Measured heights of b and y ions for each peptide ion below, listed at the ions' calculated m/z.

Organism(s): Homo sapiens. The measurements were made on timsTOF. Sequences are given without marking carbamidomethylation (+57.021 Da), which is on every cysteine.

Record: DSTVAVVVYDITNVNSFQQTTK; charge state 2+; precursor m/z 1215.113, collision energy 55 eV
403.182	29	b4
474.219	62	b5
477.267	53	y4
573.288	42	b6
605.325	54	y5
672.356	100	b7
752.394	28	y6
771.425	24	b8
839.426	27	y7
934.488	6	b9
953.469	40	y8
1049.515	12	b10
1052.537	18	y9
1162.599	21	b11
1166.580	11	y10
1263.647	25	b12
1267.628	18	y11
1476.758	27	b14
1658.802	41	y14

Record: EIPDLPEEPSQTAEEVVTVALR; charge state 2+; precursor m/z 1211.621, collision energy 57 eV
359.240	42	y3
455.214	100	b4
559.356	44	y5
568.298	89	b5
794.393	64	b7
923.436	40	b8
1086.615	59	y10
1187.663	11	y11

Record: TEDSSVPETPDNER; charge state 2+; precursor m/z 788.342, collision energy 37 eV
433.157	73	b4
520.189	44	b5
630.284	38	y5
957.427	100	y8
1056.496	49	y9

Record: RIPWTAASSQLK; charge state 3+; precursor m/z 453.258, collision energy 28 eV
475.287	54	y4
485.759	24	b9++
553.325	39	b4
562.320	100	y5
633.357	89	y6
654.372	89	b5
704.394	26	y7
725.409	7	b6
805.441	34	y8

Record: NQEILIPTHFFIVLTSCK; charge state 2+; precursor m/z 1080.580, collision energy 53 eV
243.109	32	b2
307.143	29	y2
372.151	29	b3
485.235	68	b4
495.223	33	y4
598.320	100	b5
608.307	31	y5
707.376	22	y6
711.404	35	b6
820.460	27	y7
967.528	31	y8
1114.597	20	y9
1449.756	23	y12
1562.840	22	y13

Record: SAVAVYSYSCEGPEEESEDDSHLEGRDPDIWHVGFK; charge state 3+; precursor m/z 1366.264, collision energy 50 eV
258.145	77	b3
329.182	50	b4
428.250	33	b5
886.493	39	y7
928.441	44	b9
1001.520	13	y8
1440.639	100	y25++
1500.110	66	b27++

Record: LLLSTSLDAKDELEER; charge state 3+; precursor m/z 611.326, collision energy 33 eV
304.162	60	y2
433.204	49	y3
546.288	69	y4
652.820	100	y11++
675.331	40	y5
700.388	37	b13++
703.344	60	y12++
746.860	88	y13++
790.358	54	y6
803.402	34	y14++
918.453	49	y7
989.490	41	y8
1104.517	31	y9

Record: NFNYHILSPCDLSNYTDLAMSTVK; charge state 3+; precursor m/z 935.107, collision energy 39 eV
283.154	100	y5++
376.162	23	b3
434.261	31	y4
495.246	42	b8++
565.301	49	y5
623.787	36	b10++
636.339	33	y6
676.284	33	b5
681.301	27	b11++
749.423	32	y7
779.377	28	y14++
789.368	11	b6
864.450	45	y8
902.452	34	b7
919.912	60	b15++
951.435	39	y17++
965.497	33	y9
989.484	30	b8
1128.561	54	y10
1242.604	12	y11
1329.635	40	y12
1361.594	51	b11

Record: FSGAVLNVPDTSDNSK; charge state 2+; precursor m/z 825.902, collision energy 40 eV
462.235	69	b5
550.247	45	y5
651.294	43	y6
689.362	89	b7
788.430	9	b8
863.374	100	y8
962.443	49	y9
1076.485	36	y10
1189.570	52	y11
1288.638	44	y12

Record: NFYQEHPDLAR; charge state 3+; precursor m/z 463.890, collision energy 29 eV
354.693	12	y6++
359.240	28	y3
419.214	16	y7++
425.182	12	b3
474.267	20	y4
483.244	13	y8++
564.775	13	y9++
571.320	100	y5
638.309	11	y10++
708.379	22	y6
837.421	18	y7
965.480	1	y8

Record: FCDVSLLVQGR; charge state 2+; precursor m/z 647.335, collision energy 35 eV
308.106	58	b2
360.199	48	y3
423.133	36	b3
459.267	60	y4
522.202	52	b4
572.352	63	y5
685.436	15	y6
772.468	100	y7
871.536	12	y8
986.563	34	y9
1146.594	34	y10

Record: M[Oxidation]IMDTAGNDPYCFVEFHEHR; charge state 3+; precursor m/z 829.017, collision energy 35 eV
441.220	68	y3
477.233	100	y7++
578.279	26	y4
630.783	78	y9++
679.279	42	b6
725.348	61	y5
736.300	61	b7
760.841	48	y11++
818.354	67	y12++
903.886	82	y14++
939.405	88	y15++
965.370	43	b9
1047.442	73	y17++
1112.962	94	y18++
1260.558	34	y9
1423.621	42	y10

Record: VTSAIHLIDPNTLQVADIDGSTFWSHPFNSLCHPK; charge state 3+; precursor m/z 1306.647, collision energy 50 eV
359.193	25	b4
609.336	69	b6
722.420	74	b7
741.371	63	y6
950.531	55	b9
1123.010	100	y19++
1131.584	85	b22++

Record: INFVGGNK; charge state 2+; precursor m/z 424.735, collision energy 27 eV
228.134	35	b2
261.156	94	y2
318.177	69	y3
375.199	81	y4
375.203	99	b3
474.267	61	y5
474.271	64	b4
531.293	28	b5
621.336	49	y6
702.357	36	b7
735.378	100	y7